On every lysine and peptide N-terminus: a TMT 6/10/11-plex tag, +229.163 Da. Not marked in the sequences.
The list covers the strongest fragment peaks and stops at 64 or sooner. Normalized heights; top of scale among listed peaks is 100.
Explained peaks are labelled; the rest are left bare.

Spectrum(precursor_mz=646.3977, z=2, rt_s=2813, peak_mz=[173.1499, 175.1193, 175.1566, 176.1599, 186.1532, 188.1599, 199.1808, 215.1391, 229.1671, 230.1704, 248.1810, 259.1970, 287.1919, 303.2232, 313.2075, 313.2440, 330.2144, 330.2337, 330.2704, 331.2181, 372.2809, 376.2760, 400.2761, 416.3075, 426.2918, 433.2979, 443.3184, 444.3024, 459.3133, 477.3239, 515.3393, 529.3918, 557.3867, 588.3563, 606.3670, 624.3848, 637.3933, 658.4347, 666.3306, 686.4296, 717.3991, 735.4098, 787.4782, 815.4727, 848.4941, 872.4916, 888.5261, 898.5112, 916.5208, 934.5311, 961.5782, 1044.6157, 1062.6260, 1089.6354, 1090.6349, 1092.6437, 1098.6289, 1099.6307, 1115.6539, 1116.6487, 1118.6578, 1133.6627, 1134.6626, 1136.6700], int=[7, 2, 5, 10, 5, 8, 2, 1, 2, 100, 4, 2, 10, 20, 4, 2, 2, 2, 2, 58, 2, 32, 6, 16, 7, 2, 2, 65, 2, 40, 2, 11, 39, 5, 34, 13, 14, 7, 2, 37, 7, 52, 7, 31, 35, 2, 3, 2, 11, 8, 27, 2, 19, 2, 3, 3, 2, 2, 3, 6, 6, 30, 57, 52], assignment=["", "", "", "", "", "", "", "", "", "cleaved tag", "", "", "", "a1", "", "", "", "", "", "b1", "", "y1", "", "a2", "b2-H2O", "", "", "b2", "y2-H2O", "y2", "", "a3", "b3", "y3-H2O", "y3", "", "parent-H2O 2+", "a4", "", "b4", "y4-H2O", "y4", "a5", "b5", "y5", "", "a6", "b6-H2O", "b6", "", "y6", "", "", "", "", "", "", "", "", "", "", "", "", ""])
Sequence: TLIEETK (confidence 0.99)
Modified residues: only the fixed ones | Error: +0.6 ppm | Intensity explained: 69% | Bond coverage: 6 of 6 | Source protein: ATPase family AAA domain-containing protein 3A homolog (bor, Q9VEX6) | Species: Drosophila melanogaster | Observed mass: 1290.781 Da | Residues the ladder does not order: none

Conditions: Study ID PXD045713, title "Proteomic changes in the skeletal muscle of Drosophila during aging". Sampled organism(s): Drosophila melanogaster. Experimental condition: run type: fraction series; strain: w1118; material: thorax (skeletal muscle), male; mixed conditions: age 1 week and 8 weeks; fraction: 15. Protein digestion was performed with trypsin. The instrument in this experiment was Orbitrap Fusion; ions were fragmented by HCD.